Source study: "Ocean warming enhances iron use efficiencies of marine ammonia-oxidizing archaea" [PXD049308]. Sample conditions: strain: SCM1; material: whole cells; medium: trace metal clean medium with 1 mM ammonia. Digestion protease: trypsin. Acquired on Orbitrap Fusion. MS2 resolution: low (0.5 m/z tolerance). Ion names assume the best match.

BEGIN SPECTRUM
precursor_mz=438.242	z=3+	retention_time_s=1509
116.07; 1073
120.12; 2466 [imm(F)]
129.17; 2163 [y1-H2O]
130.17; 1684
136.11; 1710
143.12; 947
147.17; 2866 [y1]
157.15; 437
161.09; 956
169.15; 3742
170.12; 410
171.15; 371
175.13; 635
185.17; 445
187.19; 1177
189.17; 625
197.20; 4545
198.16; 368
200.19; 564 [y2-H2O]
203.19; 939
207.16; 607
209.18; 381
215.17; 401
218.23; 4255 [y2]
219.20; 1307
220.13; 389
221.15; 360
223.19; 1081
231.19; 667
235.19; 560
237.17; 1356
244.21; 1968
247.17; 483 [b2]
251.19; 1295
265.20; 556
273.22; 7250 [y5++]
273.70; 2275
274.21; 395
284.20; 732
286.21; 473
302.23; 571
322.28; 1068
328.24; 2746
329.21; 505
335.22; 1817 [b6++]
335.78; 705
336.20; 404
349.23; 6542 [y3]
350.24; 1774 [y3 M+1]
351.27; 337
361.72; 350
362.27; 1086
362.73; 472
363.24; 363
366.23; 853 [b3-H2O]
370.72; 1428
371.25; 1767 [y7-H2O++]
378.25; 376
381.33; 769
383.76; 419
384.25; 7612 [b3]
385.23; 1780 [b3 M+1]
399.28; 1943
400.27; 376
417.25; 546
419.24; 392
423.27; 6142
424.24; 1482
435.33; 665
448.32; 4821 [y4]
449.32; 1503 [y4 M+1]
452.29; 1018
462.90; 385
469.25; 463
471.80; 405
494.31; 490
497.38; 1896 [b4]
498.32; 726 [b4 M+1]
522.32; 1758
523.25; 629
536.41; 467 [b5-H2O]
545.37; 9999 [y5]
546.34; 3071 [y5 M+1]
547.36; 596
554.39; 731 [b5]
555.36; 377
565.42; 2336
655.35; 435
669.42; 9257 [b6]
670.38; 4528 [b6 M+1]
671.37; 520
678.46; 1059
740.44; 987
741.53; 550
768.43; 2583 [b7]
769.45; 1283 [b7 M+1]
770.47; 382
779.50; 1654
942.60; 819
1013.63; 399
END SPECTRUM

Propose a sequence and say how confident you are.
FVHIGDVPVMAK
Probability correct: 99%